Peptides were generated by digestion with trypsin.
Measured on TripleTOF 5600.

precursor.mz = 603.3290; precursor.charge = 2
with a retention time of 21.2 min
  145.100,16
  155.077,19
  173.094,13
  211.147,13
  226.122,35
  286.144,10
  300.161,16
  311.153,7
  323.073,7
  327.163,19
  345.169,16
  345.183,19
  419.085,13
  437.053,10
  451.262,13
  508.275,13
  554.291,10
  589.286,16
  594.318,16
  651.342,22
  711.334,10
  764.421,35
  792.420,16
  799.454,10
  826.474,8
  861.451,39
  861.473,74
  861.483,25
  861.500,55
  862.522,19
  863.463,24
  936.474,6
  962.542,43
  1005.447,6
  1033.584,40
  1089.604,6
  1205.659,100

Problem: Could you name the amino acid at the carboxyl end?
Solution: Arginine (R).

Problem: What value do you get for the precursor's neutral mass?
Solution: 1204.643 Da, i.e. (m/z − 1.00728) × 2.

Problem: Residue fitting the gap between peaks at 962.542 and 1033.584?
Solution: Gap of 71.042 observed, consistent with residue mass 71.037 for alanine (A).

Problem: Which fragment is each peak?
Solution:
ion	m/z
y3	451.262
y5	651.342
y6	764.421
y7	861.483
y8	962.542
y9	1033.584
b2	173.094
b4	345.183
y9-H2O^2	508.275
b2-H2O	155.077
b3-H2O	226.122
b4-H2O	327.163
a2	145.100
parent-H2O^2	594.318
parent	1205.659
int. PL	211.147

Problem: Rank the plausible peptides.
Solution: ATATPLAEYLR
Certainty: 99%

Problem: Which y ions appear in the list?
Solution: y3, y5, y6, y7, y8 and y9.

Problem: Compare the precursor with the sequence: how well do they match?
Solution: The mass error is -1.4 ppm, as the calculated m/z is 603.3299.